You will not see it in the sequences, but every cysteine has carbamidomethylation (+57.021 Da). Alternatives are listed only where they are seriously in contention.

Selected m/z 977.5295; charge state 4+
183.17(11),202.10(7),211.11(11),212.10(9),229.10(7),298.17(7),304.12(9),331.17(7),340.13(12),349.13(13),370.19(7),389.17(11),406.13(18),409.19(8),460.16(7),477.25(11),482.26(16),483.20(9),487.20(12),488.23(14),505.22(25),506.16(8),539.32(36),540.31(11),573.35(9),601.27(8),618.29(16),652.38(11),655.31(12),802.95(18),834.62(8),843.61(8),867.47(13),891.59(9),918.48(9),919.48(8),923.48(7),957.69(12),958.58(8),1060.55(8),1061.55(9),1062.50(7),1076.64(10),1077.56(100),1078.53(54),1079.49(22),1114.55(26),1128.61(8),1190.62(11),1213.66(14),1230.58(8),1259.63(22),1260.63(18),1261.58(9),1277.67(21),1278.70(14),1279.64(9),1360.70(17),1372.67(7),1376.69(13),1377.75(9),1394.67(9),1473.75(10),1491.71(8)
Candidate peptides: none found

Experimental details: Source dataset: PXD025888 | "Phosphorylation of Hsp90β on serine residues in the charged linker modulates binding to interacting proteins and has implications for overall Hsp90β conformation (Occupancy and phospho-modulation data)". In terms of species, the sample is from Homo sapiens. Which instrument? Orbitrap Fusion. The fragment scans are low resolution (about ±0.5 m/z).